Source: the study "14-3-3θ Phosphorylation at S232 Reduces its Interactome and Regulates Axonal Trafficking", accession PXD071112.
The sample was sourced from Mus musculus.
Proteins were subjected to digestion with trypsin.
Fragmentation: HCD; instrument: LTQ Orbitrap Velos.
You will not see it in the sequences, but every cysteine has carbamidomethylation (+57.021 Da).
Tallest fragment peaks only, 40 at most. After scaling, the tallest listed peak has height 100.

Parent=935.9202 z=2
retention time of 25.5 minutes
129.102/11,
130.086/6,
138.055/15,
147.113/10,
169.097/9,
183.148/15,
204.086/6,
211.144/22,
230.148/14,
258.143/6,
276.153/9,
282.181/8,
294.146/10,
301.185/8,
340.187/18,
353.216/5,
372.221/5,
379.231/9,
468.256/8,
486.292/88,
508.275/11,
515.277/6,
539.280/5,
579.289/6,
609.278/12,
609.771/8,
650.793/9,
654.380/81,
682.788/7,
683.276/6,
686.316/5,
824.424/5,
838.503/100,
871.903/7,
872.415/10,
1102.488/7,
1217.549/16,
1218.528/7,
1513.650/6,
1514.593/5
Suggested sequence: (+26)-LAEQAERYDDMASAM(ox)K
Certainty: 0.30
Close rivals: (+26)-LAEQAERYDDM(ox)ASAMK (confidence 0.10)
The peaks do not settle the modification site.
Fragment assignments for the leading candidate: 211.144 = b2+, 340.187 = b3+, 1217.549 = b10+, 183.148 = a2+, 230.148 = y2-CH4SO+, 609.278 = b10++, 129.102 = y1-H2O+, 294.146 = y2+, 147.113 = y1+, 301.185 = y3-CH4SO+, 130.086 = y1-NH3+, 1513.650 = y13-H2O+, 539.280 = b5+, 824.424 = b7+